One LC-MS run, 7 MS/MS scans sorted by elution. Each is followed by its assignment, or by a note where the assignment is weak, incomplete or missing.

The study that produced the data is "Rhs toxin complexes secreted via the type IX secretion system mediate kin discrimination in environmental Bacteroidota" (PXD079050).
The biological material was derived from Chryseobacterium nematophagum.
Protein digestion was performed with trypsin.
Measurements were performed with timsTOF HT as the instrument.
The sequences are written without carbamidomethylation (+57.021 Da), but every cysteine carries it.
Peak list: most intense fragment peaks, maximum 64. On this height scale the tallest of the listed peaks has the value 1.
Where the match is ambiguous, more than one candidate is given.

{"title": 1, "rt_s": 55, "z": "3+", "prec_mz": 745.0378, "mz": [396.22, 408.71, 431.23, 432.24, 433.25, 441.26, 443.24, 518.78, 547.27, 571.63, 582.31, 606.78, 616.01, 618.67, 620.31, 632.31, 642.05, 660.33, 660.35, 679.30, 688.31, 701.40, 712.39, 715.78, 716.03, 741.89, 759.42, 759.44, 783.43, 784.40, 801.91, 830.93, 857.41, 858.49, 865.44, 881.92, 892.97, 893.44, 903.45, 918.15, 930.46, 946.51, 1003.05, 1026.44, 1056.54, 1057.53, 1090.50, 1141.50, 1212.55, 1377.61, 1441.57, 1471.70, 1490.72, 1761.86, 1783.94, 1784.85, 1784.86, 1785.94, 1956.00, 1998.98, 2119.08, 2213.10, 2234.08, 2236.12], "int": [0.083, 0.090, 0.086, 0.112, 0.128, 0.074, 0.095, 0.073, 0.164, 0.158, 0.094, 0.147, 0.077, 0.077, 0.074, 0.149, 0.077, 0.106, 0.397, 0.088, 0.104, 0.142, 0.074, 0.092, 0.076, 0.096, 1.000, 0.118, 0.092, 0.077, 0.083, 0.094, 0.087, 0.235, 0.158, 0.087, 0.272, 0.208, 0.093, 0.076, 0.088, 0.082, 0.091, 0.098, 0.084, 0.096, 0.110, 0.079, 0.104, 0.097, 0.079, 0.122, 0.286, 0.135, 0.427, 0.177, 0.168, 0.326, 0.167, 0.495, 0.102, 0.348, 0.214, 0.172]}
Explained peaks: 431.23 [b4-H2O+], 432.24 [y4+], 547.27 [y5+], 606.78 [b10++], 660.35 [y6+], 679.30 [b11-H2O++], 688.31 [b11++], 759.42 [y7+], 858.49 [y8+], 1212.55 [b10+], 1490.72 [y13-H2O+], 1784.85 [b15-NH3+], 1784.86 [y15+], 1998.98 [y17+]
Best match: AYTLFEKDDEYVVIDGEVK - high
From protein: Protein translocase subunit SecA (secA, A0A3M7TCD5)
Taxon: Chryseobacterium nematophagum
Stretches of unproven order: A1-Y2, T3-L4, F5-E10, G16-K19

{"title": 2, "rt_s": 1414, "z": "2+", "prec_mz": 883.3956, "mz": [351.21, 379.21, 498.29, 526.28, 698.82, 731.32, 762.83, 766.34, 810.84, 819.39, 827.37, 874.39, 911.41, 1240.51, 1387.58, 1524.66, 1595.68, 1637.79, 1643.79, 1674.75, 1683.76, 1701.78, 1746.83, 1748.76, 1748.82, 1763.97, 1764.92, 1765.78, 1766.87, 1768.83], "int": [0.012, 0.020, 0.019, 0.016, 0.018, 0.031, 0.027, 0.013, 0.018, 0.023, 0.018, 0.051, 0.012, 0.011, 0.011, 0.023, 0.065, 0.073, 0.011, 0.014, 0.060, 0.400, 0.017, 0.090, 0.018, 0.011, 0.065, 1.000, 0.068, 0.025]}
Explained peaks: 351.21 [a4+], 379.21 [b4+], 498.29 [a5+], 526.28 [b5+], 731.32 [b12++], 762.83 [y12++], 827.37 [y7+], 874.39 [p-H2O++], 1240.51 [y10+], 1387.58 [y11+], 1524.66 [y12+], 1595.68 [y13+], 1765.78 [p+]
Best match: GLAHFM(+15.99)EHM(+15.99)NFNGTK - high
Stretches of unproven order: G1-L2, M6-H8, M9-N12, G13-K15

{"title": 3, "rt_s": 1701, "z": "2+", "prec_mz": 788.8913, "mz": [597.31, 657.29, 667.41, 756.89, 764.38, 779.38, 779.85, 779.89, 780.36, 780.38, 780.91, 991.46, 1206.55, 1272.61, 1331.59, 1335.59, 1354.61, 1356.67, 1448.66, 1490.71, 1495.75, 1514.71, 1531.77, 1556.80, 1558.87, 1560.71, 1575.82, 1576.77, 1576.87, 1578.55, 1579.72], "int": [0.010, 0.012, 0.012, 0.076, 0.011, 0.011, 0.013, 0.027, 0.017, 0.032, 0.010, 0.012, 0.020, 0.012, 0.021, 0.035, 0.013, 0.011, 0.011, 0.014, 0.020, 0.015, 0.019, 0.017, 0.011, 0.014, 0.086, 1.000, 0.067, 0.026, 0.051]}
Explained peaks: 657.29 [b12-H2O++], 756.89 [p-CH4SO++], 779.89 [p-H2O++], 780.38 [p-NH3++], 991.46 [y8+], 1206.55 [y11+], 1331.59 [b12+], 1335.59 [y12+], 1448.66 [y13+], 1576.77 [p+]
Best match: KIEGSANM(+15.99)YSFSVK - high
Stretches of unproven order: G4-A6, N7-S12, V13-K14

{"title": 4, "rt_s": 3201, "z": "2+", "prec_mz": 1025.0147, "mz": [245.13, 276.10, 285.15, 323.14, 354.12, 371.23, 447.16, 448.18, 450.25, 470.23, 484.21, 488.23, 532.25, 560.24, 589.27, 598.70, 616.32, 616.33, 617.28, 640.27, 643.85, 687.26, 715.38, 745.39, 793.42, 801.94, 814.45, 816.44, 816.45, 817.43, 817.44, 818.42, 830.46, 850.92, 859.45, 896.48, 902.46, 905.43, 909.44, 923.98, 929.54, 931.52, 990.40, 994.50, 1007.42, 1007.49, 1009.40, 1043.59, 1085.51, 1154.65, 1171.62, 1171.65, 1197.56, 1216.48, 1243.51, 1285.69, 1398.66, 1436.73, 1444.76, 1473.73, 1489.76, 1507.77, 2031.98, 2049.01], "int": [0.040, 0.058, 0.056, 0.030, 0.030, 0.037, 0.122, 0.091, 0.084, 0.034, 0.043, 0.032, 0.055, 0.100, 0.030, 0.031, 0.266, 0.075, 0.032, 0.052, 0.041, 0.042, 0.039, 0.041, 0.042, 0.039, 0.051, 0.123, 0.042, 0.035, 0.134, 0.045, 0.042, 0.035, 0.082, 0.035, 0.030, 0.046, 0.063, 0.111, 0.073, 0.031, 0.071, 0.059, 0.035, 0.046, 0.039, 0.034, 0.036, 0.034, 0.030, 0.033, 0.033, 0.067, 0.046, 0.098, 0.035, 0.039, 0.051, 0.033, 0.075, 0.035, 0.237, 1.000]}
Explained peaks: 371.23 [int. ITVG], 447.16 [b4+], 448.18 [int. GFNE], 532.25 [a5+], 560.24 [b5+], 616.32 [y5+], 715.38 [y6+], 745.39 [y13++], 793.42 [y14-NH3++], 801.94 [y14++], 816.44 [y7+], 850.92 [y15-NH3++], 859.45 [y15++], 923.98 [y16++], 990.40 [b9-NH3+], 1007.42 [b9+], 1171.65 [y10+], 1285.69 [y11+], 1489.76 [y13+], 2049.01 [p+]
Best match: MAEDLGFNEIITVGQHFK - very high
From protein: UDP-N-acetylmuramoyl-tripeptide--D-alanyl-D-alanine ligase (murF, A0A3M7LBW2)
Taxon: Chryseobacterium nematophagum
Stretches of unproven order: M1-A2, G6-F7, G14-K18

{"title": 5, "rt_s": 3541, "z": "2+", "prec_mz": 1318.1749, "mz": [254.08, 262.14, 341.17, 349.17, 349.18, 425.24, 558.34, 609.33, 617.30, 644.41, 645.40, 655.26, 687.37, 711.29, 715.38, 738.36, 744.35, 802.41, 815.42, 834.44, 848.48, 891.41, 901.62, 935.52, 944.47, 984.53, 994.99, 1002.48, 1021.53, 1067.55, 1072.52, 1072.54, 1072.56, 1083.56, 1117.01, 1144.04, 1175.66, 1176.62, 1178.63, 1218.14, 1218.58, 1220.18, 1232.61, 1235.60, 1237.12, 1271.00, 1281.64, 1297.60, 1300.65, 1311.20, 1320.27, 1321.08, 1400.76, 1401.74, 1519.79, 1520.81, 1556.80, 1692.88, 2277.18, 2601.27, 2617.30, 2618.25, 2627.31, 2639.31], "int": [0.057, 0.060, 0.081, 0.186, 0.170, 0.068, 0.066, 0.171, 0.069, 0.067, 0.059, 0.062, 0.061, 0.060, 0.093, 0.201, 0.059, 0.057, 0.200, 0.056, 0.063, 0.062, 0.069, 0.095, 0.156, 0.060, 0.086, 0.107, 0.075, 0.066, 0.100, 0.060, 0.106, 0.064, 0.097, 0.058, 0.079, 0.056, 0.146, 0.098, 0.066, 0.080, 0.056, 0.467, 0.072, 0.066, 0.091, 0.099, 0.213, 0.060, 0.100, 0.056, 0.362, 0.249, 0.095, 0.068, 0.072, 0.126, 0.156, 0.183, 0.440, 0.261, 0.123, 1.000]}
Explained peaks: 262.14 [y2+], 349.17 [y3+], 609.33 [y5+], 687.37 [b6+], 738.36 [y6+], 815.42 [b7+], 834.44 [y7-NH3+], 944.47 [b8+], 1072.54 [b9+], 1218.58 [b10-NH3+], 1235.60 [b10+], 1400.76 [y12+]
Best match: EMVILTQEQYPQPINIEFLSDK - high
Stretches of unproven order: E1-T6, P11-I16, F18-L19, D21-K22

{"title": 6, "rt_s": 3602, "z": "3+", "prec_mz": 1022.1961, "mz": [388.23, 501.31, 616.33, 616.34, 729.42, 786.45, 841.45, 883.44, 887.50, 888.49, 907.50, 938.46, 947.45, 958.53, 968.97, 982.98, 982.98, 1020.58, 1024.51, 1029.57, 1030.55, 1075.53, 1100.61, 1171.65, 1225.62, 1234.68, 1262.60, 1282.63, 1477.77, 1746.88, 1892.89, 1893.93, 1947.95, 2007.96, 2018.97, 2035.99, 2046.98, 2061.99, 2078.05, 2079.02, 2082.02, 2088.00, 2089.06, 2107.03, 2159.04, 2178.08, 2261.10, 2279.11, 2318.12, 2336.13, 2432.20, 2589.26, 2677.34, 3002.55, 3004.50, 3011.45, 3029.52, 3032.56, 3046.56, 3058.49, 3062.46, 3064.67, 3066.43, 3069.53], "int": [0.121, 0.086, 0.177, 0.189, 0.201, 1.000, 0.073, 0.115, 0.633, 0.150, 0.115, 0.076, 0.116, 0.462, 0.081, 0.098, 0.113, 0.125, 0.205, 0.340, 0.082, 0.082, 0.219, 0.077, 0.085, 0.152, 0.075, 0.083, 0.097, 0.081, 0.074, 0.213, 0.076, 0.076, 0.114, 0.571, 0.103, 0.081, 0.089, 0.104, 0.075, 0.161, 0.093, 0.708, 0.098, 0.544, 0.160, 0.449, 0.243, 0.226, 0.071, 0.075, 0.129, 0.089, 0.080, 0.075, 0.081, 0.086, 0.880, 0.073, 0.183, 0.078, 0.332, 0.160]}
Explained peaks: no assignments
Best match: none found

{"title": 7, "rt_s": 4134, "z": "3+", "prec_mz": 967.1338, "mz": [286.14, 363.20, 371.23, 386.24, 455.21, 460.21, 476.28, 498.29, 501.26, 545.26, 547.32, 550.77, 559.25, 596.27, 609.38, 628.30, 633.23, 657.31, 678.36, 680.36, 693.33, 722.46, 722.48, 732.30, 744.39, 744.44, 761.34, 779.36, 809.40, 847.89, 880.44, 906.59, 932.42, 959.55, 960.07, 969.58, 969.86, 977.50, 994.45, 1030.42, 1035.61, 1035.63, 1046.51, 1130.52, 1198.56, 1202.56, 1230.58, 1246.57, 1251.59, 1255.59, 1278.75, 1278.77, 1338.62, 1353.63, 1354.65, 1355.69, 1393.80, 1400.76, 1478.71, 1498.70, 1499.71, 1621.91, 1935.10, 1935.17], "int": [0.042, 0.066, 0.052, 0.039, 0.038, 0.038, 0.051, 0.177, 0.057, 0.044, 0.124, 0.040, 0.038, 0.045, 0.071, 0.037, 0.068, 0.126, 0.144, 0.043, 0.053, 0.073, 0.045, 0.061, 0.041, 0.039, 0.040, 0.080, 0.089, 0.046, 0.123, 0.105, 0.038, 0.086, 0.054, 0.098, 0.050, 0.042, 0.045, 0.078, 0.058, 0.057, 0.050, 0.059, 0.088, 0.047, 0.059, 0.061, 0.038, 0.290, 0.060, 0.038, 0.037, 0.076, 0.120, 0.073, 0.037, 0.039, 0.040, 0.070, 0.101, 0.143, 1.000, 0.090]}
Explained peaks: 286.14 [b3+], 363.20 [y3+], 476.28 [y4+], 498.29 [b5+], 547.32 [y5+], 628.30 [y12++], 678.36 [y6+], 809.40 [y7+], 880.44 [y8+], 1130.52 [b12+], 1198.56 [y11+], 1255.59 [y12+], 1354.65 [y13+], 1498.70 [y15+], 1499.71 [y15+ isotope]
Best match: ADVIVCGGSEAAVTASGVGGFNAMMALSTR - high
From protein: 3-oxoacyl-[acyl-carrier-protein] synthase 2 (fabF, A0A3M7TJD1)
Taxon: Chryseobacterium nematophagum
Stretches of unproven order: A1-V3, I4-V5, C6-A12, V13-A15, S16-G17, G20-N22, S28-R30